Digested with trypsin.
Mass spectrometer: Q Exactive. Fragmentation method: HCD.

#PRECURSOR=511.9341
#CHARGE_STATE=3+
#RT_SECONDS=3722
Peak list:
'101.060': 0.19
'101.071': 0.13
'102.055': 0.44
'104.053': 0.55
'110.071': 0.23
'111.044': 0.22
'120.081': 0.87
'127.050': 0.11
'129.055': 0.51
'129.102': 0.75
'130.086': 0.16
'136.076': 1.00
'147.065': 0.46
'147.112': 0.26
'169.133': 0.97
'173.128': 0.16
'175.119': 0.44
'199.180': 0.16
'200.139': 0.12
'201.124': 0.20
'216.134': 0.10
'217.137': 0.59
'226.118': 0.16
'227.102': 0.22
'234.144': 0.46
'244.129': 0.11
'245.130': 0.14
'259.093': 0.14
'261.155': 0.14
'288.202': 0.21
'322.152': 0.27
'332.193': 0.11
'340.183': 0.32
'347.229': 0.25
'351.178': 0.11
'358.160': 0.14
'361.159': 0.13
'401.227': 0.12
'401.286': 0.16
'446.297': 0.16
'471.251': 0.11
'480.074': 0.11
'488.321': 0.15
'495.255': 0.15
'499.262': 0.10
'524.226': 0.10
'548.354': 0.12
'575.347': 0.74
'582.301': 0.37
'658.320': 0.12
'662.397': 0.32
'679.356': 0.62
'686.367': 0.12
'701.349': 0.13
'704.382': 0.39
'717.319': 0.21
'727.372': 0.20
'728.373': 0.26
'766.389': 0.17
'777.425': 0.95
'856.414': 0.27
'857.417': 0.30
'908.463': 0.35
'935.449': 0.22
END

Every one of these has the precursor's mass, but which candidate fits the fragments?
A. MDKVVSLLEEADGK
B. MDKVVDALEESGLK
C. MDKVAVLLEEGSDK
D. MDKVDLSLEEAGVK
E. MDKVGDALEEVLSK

Pick E, MDKVGDALEEVLSK. Matched fragment ions of the b and y series: 1 for A, 1 for B, 2 for C, 1 for D and 6 for E.

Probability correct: 99%
Peak annotations:
  102.055 Imm-E
  104.053 Imm-M
  129.102 y1-H2O
  130.086 y1-NH3
  147.112 y1
  216.134 y2-H2O
  234.144 y2
  347.229 y3
  446.297 y4
  686.367 y6-H2O
  704.382 y6
  717.319 b7